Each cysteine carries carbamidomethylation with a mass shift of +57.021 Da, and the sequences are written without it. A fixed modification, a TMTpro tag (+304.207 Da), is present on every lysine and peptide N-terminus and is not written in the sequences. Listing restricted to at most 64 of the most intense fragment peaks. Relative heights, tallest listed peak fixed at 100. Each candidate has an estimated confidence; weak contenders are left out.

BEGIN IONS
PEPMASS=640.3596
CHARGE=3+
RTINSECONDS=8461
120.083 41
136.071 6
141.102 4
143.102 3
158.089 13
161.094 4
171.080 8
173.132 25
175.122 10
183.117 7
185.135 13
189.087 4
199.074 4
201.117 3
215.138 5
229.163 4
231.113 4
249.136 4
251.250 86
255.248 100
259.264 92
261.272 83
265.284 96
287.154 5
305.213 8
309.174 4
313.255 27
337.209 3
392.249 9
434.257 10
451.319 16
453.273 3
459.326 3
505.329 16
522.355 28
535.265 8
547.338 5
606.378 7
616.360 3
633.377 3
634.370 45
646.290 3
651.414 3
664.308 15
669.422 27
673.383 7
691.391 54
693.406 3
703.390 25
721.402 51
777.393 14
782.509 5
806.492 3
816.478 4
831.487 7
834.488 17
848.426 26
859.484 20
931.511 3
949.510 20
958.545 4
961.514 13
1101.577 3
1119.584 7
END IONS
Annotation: 691.39 b4+, 634.37 b3+, 848.43 y7+, 859.48 b6+, 664.31 y5+, 777.39 y6+, 961.51 y8+, 175.12 y1+, 434.26 b1+, 305.21 cleaved tag, 535.27 y4+, 673.38 b4-H2O+, 606.38 a3+, 831.49 a6+, 547.34 b2+, 958.55 b7+, 616.36 b3-H2O+, 646.29 y5-H2O+
First choice: ELSGPAVLAIELCSR
Confidence: 0.99
Calculated monoisotopic mass: 1918.0518 Da
Precursor error: +2.7 ppm
Cleavages seen: 11 of 14
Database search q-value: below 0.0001
Observed mass: 1918.057 Da
Another precursor seems to contribute: SLESLDTSLFAK, 3+, precursor 640.37. Ions: 451.32 y1+, 505.33 b2+, 522.36 y2+, 669.42 y3+, 721.40 b4+, 782.51 y4+, 834.49 b5+, 949.51 b6+

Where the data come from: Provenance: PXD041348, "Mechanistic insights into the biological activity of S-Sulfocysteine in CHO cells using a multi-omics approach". Material from Cricetulus griseus was analysed. Protein cleavage by trypsin. What were the spectra measured on? timsTOF Pro.